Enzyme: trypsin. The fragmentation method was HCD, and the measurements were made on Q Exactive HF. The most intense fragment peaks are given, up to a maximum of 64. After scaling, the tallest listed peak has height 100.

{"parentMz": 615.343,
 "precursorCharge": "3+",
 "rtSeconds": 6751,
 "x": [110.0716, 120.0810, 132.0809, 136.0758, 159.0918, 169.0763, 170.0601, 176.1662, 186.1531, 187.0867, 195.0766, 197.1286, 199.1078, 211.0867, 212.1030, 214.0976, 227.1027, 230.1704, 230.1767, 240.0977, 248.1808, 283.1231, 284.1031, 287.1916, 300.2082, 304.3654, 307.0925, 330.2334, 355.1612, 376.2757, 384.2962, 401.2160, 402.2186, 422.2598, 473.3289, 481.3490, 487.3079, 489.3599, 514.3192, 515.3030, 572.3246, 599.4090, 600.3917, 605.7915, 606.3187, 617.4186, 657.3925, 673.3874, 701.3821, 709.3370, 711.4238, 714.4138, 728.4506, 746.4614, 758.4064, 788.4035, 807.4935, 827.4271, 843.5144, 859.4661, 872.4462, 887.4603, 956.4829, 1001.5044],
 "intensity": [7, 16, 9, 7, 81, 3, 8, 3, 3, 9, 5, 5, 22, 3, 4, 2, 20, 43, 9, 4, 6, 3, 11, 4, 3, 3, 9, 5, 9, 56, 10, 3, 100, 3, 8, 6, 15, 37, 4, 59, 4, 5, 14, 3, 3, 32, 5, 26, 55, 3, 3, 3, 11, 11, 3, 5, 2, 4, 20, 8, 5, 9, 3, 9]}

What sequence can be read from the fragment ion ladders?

Precursor m/z 615.343, charge 3+, neutral mass 1843.007 Da.

The y ladder begins at 19.018 (water plus a proton) and is read from the C-terminus:
y1 376.2757: +357.2579 = K(+229.16)
y2 489.3599: +113.0842 = L/I
y3 617.4186: +128.0587 = Q
y4 746.4614: +129.0428 = E
y5 843.5144: +97.0530 = P
Whole peptide (MH+) minus the last y ion: 1000.50 = residues left unassigned

b series read N-terminus first; origin at a proton (1.007):
b1 287.1916: +286.1843 = G with the terminal +229.16
b2 402.2186: +115.0270 = D
b3 515.3030: +113.0844 = L/I
b4 701.3821: +186.0791 = W
b5 887.4603: +186.0782 = W
b6 1001.5044: +114.0441 = N

The matching peptide is (tmt)-GDIWWNPEQLK(tmt); 1843.003 Da is its calculated mass. Caveat: nothing in these steps tells L from I.

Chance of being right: 99%
Identified fragments: b2 402.2186 | imm. W 159.0918 | b3 515.3030 | y1 376.2757 | b4 701.3821 | cleaved tag 230.1704 | y2 489.3599 | y3 617.4186 | a4 673.3874 | internal PE-CO 199.1078 | internal PE 227.1027 | y5 843.5144 | a3 487.3079 | y3-NH3 600.3917 | y4-H2O 728.4506 | y4 746.4614 | internal PEQ 355.1612 | b6 1001.5044 | b5 887.4603 | a5 859.4661 | y3-H2O 599.4090 | y7^2 572.3246 | b1 287.1916 | internal NP 212.1030 | y5^2 422.2598